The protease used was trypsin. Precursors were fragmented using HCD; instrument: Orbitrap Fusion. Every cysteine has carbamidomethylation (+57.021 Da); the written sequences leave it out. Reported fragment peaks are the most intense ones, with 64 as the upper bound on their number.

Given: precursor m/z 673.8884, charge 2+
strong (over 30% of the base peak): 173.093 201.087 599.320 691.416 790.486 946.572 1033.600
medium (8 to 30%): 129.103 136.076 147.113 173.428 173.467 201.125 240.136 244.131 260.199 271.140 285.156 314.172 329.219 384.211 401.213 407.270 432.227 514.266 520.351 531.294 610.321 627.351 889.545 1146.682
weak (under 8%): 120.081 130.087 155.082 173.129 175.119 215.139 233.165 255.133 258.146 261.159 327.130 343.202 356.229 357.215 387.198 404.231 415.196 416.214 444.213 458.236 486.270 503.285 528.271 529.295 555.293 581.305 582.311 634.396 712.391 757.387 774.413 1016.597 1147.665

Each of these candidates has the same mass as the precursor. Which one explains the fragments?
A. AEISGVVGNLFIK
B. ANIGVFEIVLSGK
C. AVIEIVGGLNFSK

A.

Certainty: 99%
Assignments: 120.081 -> immonium F | 129.103 -> y1-H2O | 130.087 -> y1-NH3 | 147.113 -> y1 | 173.093 -> a2 | 173.129 -> int(IS-CO) | 201.087 -> b2 | 201.125 -> int(IS) | 233.165 -> int(LF-CO) | 240.136 -> int(ISG-H2O) | 244.131 -> int(SGV) | 258.146 -> int(ISG) | 260.199 -> y2 | 261.159 -> int(LF) | 271.140 -> int(VGN) | 285.156 -> int(GNL) | 314.172 -> b3 | 357.215 -> int(ISGV) | 407.270 -> y3 | 432.227 -> int(GNLF) | 520.351 -> y4 | 634.396 -> y5 | 691.416 -> y6 | 790.486 -> y7 | 889.545 -> y8 | 946.572 -> y9 | 1016.597 -> y10-NH3 | 1033.600 -> y10 | 1146.682 -> y11